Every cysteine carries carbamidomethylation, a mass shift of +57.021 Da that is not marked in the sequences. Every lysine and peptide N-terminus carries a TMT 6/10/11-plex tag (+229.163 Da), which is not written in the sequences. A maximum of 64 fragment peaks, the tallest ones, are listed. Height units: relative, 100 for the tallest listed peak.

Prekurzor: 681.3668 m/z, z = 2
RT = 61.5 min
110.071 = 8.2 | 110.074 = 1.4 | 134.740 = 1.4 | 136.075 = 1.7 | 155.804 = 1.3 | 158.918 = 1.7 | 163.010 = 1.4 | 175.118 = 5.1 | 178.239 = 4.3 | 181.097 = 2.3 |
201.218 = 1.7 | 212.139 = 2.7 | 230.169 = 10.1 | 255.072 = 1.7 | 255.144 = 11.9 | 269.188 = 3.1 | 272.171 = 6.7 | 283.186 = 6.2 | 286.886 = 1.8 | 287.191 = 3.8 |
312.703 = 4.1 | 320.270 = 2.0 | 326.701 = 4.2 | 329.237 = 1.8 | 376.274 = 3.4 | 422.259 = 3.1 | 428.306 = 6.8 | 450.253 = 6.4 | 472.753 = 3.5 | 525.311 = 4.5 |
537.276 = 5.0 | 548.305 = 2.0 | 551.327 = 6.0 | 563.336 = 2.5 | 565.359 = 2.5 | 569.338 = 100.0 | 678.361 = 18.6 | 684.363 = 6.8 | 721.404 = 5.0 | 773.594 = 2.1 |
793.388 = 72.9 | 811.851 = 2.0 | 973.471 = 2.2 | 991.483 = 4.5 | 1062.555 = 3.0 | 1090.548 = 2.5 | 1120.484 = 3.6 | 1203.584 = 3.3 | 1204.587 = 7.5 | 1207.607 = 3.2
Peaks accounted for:
mz,ion
569.34,y5
793.39,b5
678.36,b4
255.14,y2-NH3
230.17,whole tag
684.36,y6
272.17,y2
450.25,b2
551.33,y5-H2O
175.12,y1
991.48,b7
287.19,b1
422.26,a2
1062.56,a8
1090.55,b8
563.34,b3
973.47,b7-H2O
136.08,immonium Y
Best hit: GYLDDPTVPR
Conf.: 99%
Next best: none
PTMs: only the fixed ones
Elemental formula: C58[13C]4H97N14[15N]O19
Calculated mass: 1360.7190 Da
Precursor error: +0.1 ppm
Explained intensity: 72%
Bond coverage: 8 of 9
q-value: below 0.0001
Species: Felis catus
Observed mass: 1360.719 Da
Residues the ladder does not order: P6-T7

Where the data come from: Species of origin: Felis catus. The sample: material: kidney cortex. Digestion: trypsin. What were the spectra measured on? Orbitrap Fusion Lumos.